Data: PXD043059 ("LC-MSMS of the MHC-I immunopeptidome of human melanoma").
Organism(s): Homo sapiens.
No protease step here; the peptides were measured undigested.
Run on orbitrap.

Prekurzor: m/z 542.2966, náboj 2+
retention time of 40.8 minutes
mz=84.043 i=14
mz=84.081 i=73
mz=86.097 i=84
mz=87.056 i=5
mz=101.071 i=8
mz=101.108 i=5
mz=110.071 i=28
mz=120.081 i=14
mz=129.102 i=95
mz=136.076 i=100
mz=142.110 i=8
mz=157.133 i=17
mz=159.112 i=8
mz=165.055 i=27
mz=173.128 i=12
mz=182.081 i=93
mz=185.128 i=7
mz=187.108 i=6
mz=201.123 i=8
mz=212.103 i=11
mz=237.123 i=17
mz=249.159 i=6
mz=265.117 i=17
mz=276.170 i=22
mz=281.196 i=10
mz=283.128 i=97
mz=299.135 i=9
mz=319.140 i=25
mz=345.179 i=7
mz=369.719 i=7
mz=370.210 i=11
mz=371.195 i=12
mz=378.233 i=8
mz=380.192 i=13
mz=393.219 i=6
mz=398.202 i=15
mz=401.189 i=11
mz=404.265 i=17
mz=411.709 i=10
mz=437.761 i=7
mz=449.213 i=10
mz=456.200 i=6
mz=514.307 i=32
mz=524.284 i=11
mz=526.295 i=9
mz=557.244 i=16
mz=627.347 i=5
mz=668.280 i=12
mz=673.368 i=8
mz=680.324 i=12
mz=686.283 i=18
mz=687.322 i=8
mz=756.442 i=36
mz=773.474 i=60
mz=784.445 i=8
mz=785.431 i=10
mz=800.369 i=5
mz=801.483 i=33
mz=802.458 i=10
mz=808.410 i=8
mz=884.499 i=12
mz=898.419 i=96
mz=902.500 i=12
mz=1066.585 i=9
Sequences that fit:
* KFKPNSVTY (confidence 99%)
PTMs: none; Molecular formula: C51H78N12O14; Error: +2.4 ppm; Intensity explained: 36%; Bond coverage: 4 of 8; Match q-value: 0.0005; From protein: ATP-dependent RNA helicase DHX30 (DHX30, Q7L2E3); Taxon: Homo sapiens; Observed mass: 1082.579 Da; Residues whose order the peaks leave open: K1-F2, P4-V7
Peak annotations: immonium K-NH3 (84.081); immonium N (87.056); a1 (101.108); immonium F (120.081); immonium Y (136.076); y1 (182.081); y2-H2O (265.117); b2 (276.170); y2 (283.128); PNS internal (299.135); PNSV internal (398.202); b3 (404.265); y6 (680.324); b8-H2O (884.499); b8 (902.500)